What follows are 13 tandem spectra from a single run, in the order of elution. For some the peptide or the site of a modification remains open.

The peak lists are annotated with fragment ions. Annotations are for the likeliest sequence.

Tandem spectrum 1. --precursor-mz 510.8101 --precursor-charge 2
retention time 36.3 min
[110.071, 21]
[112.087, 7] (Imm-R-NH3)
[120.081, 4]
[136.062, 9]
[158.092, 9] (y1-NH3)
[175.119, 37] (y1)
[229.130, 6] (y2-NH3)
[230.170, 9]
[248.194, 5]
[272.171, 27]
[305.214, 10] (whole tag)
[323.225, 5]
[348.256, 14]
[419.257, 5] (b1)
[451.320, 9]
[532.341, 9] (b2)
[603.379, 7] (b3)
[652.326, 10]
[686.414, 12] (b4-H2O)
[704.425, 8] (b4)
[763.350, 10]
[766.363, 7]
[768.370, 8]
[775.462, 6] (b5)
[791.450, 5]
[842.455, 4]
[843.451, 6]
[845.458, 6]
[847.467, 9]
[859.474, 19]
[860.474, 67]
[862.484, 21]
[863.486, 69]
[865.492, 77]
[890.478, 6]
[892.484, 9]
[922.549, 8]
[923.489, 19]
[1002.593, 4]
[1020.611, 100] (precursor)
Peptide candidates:
1) (tmtpro)-NLATAAR | fairly confident, 90%
Mods: a TMTpro tag on the N-terminus; Molecular formula: C37[13C]7H78N12[15N]2O13; Bond coverage: 6 of 6

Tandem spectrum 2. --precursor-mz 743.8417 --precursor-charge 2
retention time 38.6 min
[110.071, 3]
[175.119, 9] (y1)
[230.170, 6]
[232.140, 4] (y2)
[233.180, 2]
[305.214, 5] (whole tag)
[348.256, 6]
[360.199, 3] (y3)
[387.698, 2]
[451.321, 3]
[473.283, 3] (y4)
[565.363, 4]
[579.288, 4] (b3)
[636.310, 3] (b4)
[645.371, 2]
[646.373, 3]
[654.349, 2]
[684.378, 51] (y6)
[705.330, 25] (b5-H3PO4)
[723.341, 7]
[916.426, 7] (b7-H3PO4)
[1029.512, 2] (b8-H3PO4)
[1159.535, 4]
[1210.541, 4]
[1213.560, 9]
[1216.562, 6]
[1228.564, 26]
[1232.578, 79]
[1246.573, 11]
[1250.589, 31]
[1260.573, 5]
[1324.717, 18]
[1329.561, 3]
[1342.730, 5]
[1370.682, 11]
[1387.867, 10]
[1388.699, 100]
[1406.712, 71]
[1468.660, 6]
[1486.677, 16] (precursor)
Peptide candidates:
1) (tmtpro)-GGC(cam)GS(ph)PNLQGR | confident, 99%
Mods: a TMTpro tag on the N-terminus, carbamidomethylation on C3 and phosphorylation on S5; Molecular formula: C50[13C]7H97N18[15N]2O22PS; Bond coverage: 7 of 10

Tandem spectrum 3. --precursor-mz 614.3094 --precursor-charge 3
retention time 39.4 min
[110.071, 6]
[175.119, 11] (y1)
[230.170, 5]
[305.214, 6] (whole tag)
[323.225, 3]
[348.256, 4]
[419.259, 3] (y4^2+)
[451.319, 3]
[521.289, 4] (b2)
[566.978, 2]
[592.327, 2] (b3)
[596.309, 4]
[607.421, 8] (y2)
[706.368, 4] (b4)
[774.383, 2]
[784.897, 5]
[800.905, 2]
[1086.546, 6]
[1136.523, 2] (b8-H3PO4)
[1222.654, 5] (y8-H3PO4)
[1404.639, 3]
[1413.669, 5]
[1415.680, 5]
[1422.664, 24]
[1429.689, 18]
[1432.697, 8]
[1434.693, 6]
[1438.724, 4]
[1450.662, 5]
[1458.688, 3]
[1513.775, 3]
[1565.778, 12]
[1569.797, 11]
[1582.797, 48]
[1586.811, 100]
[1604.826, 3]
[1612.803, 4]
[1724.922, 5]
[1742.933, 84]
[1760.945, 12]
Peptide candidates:
1) (tmtpro)-SEANMS(ph)TEK(tmtpro)R | fairly confident, 85%
Mods: a TMTpro tag on the N-terminus, phosphorylation on S6 and a TMTpro tag on K9; Molecular formula: C60[13C]14H128N17[15N]4O28PS; Bond coverage: 6 of 9

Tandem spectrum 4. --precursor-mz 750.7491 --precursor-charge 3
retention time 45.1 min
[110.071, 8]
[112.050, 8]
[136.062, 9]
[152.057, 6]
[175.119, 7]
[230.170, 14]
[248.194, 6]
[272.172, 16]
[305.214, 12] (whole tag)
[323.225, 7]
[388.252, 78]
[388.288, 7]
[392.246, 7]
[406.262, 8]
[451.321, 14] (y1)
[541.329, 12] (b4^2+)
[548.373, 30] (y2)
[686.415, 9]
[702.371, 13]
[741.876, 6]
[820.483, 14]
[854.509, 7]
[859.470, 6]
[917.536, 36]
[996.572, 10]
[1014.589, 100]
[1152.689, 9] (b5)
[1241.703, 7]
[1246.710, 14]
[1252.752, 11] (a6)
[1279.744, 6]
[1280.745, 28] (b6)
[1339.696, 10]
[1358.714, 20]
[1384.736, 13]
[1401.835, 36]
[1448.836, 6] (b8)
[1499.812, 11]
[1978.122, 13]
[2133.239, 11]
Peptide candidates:
1) (tmtpro)-K(tmtpro)QTDAQPASS(ph)PK(tmtpro) | leaning, 80%
2) (tmtpro)-K(tmtpro)QTDAQPAS(ph)SPK(tmtpro) | doubtful, 20%

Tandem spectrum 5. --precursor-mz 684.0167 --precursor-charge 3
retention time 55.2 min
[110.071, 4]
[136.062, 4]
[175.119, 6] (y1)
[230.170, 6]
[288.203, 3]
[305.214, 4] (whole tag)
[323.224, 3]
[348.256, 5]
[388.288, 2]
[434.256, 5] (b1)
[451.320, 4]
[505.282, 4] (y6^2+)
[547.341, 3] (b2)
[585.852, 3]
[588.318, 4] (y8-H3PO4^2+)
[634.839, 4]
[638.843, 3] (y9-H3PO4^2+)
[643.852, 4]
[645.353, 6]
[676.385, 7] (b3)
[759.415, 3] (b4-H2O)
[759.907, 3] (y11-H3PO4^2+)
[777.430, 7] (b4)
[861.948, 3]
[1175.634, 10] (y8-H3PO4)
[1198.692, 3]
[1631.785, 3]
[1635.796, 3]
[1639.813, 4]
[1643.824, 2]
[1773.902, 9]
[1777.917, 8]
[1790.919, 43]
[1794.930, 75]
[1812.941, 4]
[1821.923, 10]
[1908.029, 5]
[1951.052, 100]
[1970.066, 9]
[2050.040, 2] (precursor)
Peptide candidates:
1) (tmtpro)-ELETPS(ph)EEK(tmtpro)SGR | fairly confident, 85%
2) (tmtpro)-ELETPSEEK(tmtpro)S(ph)GR | doubtful, 15%
Mods: a TMTpro tag on the N-terminus, phosphorylation on S6 and a TMTpro tag on K9; Molecular formula: C71[13C]14H143N18[15N]4O33P; Bond coverage: 6 of 11

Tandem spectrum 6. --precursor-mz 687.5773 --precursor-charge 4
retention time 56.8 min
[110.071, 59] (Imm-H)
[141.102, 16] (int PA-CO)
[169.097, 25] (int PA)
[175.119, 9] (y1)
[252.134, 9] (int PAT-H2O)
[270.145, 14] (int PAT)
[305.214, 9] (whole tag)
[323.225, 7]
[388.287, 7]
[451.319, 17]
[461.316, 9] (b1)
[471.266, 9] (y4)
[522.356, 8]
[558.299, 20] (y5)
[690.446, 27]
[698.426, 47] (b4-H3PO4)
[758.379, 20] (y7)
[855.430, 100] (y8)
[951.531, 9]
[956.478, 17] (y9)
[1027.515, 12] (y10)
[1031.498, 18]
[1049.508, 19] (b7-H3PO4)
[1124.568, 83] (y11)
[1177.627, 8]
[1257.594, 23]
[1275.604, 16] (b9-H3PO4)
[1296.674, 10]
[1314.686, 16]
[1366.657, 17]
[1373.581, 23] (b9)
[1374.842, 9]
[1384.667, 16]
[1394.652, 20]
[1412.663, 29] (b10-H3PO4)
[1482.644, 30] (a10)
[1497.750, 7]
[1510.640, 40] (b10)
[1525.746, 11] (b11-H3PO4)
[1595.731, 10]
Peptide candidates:
1) (tmtpro)-RPAS(ph)PSS(ph)PEHLPATPAESPAQR | leaning, 70%
2) (tmtpro)-RPAS(ph)PS(ph)SPEHLPATPAESPAQR | doubtful, 20%

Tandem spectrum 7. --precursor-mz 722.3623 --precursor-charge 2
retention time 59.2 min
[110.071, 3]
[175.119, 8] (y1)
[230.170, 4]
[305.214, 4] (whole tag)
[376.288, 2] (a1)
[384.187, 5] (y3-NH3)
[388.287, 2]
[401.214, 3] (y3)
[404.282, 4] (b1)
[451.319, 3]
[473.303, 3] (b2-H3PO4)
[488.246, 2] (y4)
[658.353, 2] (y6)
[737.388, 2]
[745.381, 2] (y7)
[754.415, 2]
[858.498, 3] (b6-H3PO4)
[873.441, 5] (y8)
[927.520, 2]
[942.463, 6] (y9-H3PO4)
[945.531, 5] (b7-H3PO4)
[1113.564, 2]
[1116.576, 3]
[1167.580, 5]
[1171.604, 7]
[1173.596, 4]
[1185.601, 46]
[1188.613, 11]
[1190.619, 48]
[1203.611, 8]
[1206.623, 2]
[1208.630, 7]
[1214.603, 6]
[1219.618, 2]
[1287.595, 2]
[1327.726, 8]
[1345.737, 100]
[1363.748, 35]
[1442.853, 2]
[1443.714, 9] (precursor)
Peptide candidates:
1) (tmtpro)-VS(ph)QSGLSPER | fairly confident, 90%
Mods: a TMTpro tag on the N-terminus and phosphorylation on S2; Molecular formula: C51[13C]7H100N15[15N]2O23P; Bond coverage: 7 of 9

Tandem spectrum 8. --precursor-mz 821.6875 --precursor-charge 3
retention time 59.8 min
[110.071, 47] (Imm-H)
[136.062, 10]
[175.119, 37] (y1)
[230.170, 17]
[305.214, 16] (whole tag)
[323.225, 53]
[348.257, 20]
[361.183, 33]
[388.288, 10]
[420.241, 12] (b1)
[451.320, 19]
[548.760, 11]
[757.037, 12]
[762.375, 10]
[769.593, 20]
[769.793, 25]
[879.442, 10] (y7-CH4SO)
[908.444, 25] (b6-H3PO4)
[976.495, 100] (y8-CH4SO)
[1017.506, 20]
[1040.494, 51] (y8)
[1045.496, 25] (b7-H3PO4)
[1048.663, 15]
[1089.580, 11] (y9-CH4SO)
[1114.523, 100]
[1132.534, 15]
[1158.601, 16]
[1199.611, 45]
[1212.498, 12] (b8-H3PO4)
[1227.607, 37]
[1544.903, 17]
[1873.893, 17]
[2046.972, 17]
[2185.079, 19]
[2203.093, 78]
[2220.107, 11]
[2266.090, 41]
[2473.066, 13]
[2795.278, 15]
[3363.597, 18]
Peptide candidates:
1) (tmtpro)-DQFGS(ph)SHS(ph)LPEVQQHM(ox)R | tentative, 55%
2) (tmtpro)-DQFGSS(ph)HS(ph)LPEVQQHM(ox)R | doubtful, 35%

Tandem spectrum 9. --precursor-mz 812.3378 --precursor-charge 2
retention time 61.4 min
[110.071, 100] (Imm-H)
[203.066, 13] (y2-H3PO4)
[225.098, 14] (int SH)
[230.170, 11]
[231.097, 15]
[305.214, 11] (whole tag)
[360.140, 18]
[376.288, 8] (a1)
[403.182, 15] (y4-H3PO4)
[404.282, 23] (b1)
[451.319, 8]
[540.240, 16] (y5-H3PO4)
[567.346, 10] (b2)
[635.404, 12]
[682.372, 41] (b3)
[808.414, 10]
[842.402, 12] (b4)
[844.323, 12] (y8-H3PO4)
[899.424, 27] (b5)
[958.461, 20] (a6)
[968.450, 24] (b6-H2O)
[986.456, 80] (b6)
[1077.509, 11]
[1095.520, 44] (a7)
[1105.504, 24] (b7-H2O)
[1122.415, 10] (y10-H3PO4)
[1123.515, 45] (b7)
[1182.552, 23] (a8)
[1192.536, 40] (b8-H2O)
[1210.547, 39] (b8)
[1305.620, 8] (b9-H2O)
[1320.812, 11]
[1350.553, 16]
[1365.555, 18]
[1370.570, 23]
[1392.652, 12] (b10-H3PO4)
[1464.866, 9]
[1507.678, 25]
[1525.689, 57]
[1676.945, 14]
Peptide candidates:
1) (tmtpro)-VYDC(cam)GSHSLS(ph)D | confident, 98%
Mods: a TMTpro tag on the N-terminus, carbamidomethylation on C4 and phosphorylation on S10; Molecular formula: C58[13C]7H100N15[15N]2O27PS; Bond coverage: 8 of 10

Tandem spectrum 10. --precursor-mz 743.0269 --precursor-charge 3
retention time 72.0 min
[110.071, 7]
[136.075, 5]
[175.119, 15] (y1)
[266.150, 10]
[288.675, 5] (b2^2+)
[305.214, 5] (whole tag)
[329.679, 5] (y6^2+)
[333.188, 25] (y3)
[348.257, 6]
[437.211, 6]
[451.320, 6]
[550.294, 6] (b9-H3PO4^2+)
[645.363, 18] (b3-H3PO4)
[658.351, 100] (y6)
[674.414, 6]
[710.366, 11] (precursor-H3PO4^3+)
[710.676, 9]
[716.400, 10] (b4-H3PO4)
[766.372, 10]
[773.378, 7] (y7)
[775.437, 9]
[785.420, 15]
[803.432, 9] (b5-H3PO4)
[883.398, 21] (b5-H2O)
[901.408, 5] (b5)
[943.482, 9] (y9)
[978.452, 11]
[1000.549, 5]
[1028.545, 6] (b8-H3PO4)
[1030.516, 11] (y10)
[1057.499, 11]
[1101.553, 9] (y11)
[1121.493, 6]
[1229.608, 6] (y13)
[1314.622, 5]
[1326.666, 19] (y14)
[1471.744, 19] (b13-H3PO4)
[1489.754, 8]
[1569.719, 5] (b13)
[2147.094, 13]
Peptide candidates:
1) (tmtpro)-RDS(ph)ASPGAASGLDPLDSAR | fairly confident, 85%
2) (tmtpro)-RDSAS(ph)PGAASGLDPLDSAR | doubtful, 10%
Mods: a TMTpro tag on the N-terminus and phosphorylation on S3; Molecular formula: C82[13C]7H149N26[15N]2O36P; Bond coverage: 10 of 18

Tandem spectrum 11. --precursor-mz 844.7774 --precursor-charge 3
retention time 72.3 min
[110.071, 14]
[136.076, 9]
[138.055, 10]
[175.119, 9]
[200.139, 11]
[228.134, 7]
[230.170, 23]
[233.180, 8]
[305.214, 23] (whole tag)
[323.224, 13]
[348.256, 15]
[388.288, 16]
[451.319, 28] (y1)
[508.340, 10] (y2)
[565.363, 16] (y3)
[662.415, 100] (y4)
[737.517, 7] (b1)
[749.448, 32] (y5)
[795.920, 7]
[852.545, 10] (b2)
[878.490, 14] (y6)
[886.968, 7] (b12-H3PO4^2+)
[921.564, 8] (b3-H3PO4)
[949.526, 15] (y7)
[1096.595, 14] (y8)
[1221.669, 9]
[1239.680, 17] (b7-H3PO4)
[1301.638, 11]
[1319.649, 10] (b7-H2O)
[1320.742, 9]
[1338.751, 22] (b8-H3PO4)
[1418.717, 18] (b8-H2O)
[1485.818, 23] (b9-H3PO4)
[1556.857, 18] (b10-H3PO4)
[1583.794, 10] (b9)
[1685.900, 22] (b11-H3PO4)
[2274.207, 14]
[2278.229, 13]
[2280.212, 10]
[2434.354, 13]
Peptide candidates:
1) (tmtpro)-K(tmtpro)DS(ph)GSSSVFAESPGGK(tmtpro) | tentative, 55%
2) (tmtpro)-K(tmtpro)DSGS(ph)SSVFAESPGGK(tmtpro) | doubtful, 25%
3) (tmtpro)-K(tmtpro)DSGSS(ph)SVFAESPGGK(tmtpro) | doubtful, 15%
4) (tmtpro)-K(tmtpro)DSGSSS(ph)VFAESPGGK(tmtpro) | doubtful, 5%

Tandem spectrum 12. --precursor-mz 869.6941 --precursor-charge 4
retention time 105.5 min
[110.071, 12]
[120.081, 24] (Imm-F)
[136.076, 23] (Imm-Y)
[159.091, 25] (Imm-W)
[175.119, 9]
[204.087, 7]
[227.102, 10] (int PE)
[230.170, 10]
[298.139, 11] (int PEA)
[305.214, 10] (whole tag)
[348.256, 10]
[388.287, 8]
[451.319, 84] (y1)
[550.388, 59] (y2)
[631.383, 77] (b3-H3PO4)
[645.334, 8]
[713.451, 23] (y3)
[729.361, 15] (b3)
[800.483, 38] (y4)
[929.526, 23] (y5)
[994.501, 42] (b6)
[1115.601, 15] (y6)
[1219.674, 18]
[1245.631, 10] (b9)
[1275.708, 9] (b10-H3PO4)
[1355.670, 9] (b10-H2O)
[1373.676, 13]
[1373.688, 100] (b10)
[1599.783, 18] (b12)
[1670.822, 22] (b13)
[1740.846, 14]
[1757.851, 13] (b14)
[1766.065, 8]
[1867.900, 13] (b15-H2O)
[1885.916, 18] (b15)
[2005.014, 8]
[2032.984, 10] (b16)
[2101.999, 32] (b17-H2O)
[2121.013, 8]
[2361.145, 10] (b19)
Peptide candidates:
1) (tmtpro)-SRT(ph)PPAPPGQPEASQFSLQWESYVK(tmtpro) | fairly confident, 90%
2) (tmtpro)-S(ph)RTPPAPPGQPEASQFSLQWESYVK(tmtpro) | doubtful, 10%
Mods: a TMTpro tag on the N-terminus, phosphorylation on T3 and a TMTpro tag on K25; Molecular formula: C142[13C]14H238N35[15N]4O48P; Bond coverage: 15 of 24

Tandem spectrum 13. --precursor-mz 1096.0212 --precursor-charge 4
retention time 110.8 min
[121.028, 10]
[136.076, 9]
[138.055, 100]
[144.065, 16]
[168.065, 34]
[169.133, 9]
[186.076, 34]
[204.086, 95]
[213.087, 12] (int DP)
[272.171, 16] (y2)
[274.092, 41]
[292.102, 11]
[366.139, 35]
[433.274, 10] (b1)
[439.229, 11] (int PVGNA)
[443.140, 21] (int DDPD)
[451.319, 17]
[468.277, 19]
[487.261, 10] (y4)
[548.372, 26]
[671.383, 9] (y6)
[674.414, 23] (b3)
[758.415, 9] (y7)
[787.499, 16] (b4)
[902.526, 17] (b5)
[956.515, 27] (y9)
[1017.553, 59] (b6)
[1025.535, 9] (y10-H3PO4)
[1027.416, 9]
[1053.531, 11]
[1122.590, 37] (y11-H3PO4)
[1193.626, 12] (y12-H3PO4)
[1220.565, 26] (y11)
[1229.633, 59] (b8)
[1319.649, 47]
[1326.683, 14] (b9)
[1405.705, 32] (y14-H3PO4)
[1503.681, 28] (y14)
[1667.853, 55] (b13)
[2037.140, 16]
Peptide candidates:
1) (tmtpro)-QLQIDDPDPVGNAALPDDDPTASVEPDAPS(ph)PTSALSQPR | fairly confident, 90%
Mods: a TMTpro tag on the N-terminus and phosphorylation on S30; Molecular formula: C177[13C]7H292N47[15N]2O72P; Bond coverage: 15 of 38

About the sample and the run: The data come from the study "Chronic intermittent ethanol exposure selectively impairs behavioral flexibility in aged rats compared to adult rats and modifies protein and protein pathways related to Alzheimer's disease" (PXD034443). This one is from Rattus norvegicus. Sample conditions: material: hippocampus; time: aged (70 weeks old at start); extract: phosphopeptide enrichment; tmt mix: ethanol gavage and water gavage rats; fraction: 4. For digestion, trypsin was used. For these measurements the instrument was Q Exactive HF.